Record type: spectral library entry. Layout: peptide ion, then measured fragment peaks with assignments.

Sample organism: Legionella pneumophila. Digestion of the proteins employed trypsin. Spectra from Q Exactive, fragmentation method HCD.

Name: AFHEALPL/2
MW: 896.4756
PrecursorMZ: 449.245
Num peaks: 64
102.055 1 immonium E
110.072 11 immonium H
115.076 3
120.081 6 immonium F
123.081 1
129.102 1
132.102 2 y1
136.076 2
147.113 1
157.133 3 internal AL-28
166.086 4
169.086 1
171.113 2
183.149 3
185.128 13 internal AL
191.118 1 a2
200.139 2
228.134 2
229.154 100 y2
239.175 2
249.098 1 internal HE-18
265.154 8
267.109 6 internal HE
284.197 3
285.134 3 internal FH
288.203 1
291.637 4
302.360 6
302.371 1
320.135 4 internal HEA-18
321.174 4
327.155 10
338.146 7 internal HEA
338.161 3 b3-18
356.171 12 b3
366.141 1
369.700 2
414.177 2 internal FHE
423.234 1
451.230 4 internal HEAL
457.219 2 a4
485.214 20 b4
511.230 1
513.209 3
522.266 2
528.256 6 a5
538.241 2 b5-18
540.293 1
553.277 2
556.251 48 b5
558.303 1
570.304 1
598.298 5
623.330 1
624.313 3
626.293 2
641.340 9 a6
651.325 2 b6-18
653.304 5
654.346 2
669.335 28 b6
671.444 2
767.430 2
785.488 2
ID confidence: 98%

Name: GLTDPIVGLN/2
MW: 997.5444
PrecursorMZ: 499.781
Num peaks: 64
101.072 4
120.081 41
123.081 6
129.103 5
132.102 7
133.061 100 y1
139.076 5
143.118 46 a2
147.113 4
157.134 10
166.087 5
169.086 6
171.113 28 b2
175.054 4
175.119 7
183.150 16
185.129 46
199.087 5
199.181 8
201.124 6
203.139 7
211.145 19
227.176 6
229.118 5 y2-17
242.129 6
246.145 6 y2
253.191 6
256.166 7
258.109 5
267.150 12
269.139 6
270.181 8 internal IVG
272.161 5 b3
286.140 4 y3-17
298.213 34
302.364 15
303.167 6 y3
306.127 30
310.213 10 internal PIV
316.224 6
326.172 6 internal DPI
334.122 8
341.255 5
367.234 10 internal PIVG
369.177 8 b4-18
369.250 11
387.188 6 b4
402.235 8 y4
425.240 5 internal DPIV
431.237 11
435.203 6
452.324 5
480.319 6 internal PIVGL
546.264 12
583.310 4
597.326 5 b6
612.373 7 y6
617.301 27
668.399 5 a7
696.394 6 b7
703.444 9
730.386 20
735.405 5 b8-18
753.415 9 b8
ID confidence: 99%

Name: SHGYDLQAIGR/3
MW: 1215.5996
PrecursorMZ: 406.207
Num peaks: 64
100.051 3
101.071 24 immonium Q
110.072 7 immonium H
112.087 3 immonium R-17
116.071 3
120.081 9
129.066 8
129.102 4
136.076 14 immonium Y
147.113 4
155.081 3
157.133 10 internal AI-28
158.092 8 y1-17
172.108 4
173.092 2
173.116 3 y3^2
175.119 18 y1
185.128 3 internal AI
195.088 3 internal HG
197.103 4 a2
199.180 2
201.123 8
208.072 5
215.114 14 y2-17
225.098 36 b2
232.140 36 y2
242.149 2 internal LQ
243.129 3
243.655 5
263.658 9
280.608 3 b5^2
282.119 10 b3
299.139 9
302.361 9
314.147 7
314.640 6
323.153 9
328.197 3 y3-17
336.119 2 internal GYD
337.150 4 b6^2
345.224 36 y3
381.224 4
399.234 3 y4-17
416.261 100 y4
417.188 4 a4
445.183 6 b4
473.178 6 internal HGYD
486.303 16
507.161 4
513.245 2
525.172 4
526.309 4
527.293 44 y5-17
542.199 9 b5-18
544.320 21 y5
549.278 2
560.210 77 b5
645.299 7 a6
655.283 5 b6-18
664.305 2
672.310 2
673.294 26 b6
690.320 8
801.352 4 b7
ID confidence: 99%

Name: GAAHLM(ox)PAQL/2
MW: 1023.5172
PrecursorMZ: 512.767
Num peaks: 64
101.072 29 a2
102.056 7
110.072 27 immonium H
115.087 35
120.081 48
129.103 16
130.087 8
132.102 36 y1
136.076 23
141.103 11 internal PA-28
143.118 5
145.097 6
147.113 12
165.055 7
169.097 22 internal PA
173.092 10
173.129 8
175.119 8
182.082 18
186.124 9
197.129 14
201.124 6
212.244 16
242.150 51 y2-18
243.134 41 y2-17
260.161 18 y2
262.140 15
267.145 12
297.156 26 internal PAQ
299.145 19 b6^2
302.366 11
309.167 5 a4
309.672 6
312.153 7
317.160 6
337.162 12 b4
347.671 25 b7^2
369.192 14
383.190 31 b8^2
411.224 12 y4-17
422.252 10 a5
428.251 14 y4
447.219 7 b9^2
450.247 29 b5
462.257 12
476.262 7
505.289 9
533.284 28 b6-64
545.199 6
569.288 8 a6
591.300 7
597.282 100 b6
601.331 8
623.298 30
648.312 19
659.243 10
662.337 17
694.336 6 b7
701.374 14 b8-64
737.377 7 a8
763.381 6
765.373 41 b8
829.433 8 b9-64
893.432 15 b9
ID confidence: 99%

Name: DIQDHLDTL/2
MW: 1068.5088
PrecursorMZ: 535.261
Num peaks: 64
101.071 11 immonium Q
102.055 7
104.053 5
110.072 18 immonium H
120.081 11
129.102 13
130.086 5
132.102 21 y1
136.076 24
141.102 12
147.113 6
150.058 13
156.102 4
159.092 9
166.086 4
171.113 5
175.119 4
182.081 4
183.113 5
186.087 8
186.124 6
187.144 6
201.123 100 a2
213.118 6
215.139 6 y2-18
229.118 12 b2
229.154 59
233.149 13 y2
239.114 4
240.134 4
249.127 6
253.093 5 internal DH
265.158 4
297.155 7
302.365 4
364.125 5
366.177 8 internal DHL
381.151 7 internal QDH
398.203 4
410.239 4
461.250 4
481.204 5 internal DHLD
494.236 5 internal IQDH
523.262 16
529.309 13
581.268 4 a5
591.252 5 b5-18
592.235 8 b5-17
598.319 5 y5
609.262 14 b5
636.346 12
684.429 5
707.383 10
710.310 5
713.346 5 y6
722.347 6 b6
815.469 4
821.426 18
823.394 8 y7-18
824.375 6 y7-17
837.373 19 b7
841.404 8 y7
920.411 7 b8-18
938.421 5 b8
ID confidence: 99%